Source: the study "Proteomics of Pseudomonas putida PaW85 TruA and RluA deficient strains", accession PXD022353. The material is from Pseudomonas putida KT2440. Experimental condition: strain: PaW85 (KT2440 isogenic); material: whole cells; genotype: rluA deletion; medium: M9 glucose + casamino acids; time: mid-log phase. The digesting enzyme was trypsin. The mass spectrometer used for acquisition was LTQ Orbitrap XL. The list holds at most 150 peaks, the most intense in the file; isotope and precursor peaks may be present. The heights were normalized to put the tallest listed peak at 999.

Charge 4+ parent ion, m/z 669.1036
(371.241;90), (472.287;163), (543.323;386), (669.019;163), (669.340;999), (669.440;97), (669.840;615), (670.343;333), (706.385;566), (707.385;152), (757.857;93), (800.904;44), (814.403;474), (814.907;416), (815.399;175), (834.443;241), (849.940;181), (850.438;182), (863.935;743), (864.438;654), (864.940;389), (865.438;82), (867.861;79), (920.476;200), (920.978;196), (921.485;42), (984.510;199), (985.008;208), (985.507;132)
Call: RLDAC(cam)PQEQRPYLVLQYATPVR
Certainty: good, 90%
Modified residues: carbamidomethylation on C5 | Formula: C118H189N35O34S | Monoisotopic mass: 2672.3857 Da | Bond coverage: 8 of 21 | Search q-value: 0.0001 | Organism: Pseudomonas putida | Neutral mass: 2672.385 Da | Order not fixed by the main ion series: R1-Y12, P20-R22
Annotation:
371.241,y3
472.287,y4
543.323,y5
706.385,y6
834.443,y7
757.857,b12^2+
814.403,b13^2+
863.935,b14^2+
920.476,b15^2+
984.510,b16^2+
707.385,y6 M+1
814.907,b13^2+ M+1
864.438,b14^2+ M+1
864.940,b14^2+ M+2
865.438,b14^2+ M+3
920.978,b15^2+ M+1
921.485,b15^2+ M+2
985.008,b16^2+ M+1
985.507,b16^2+ M+2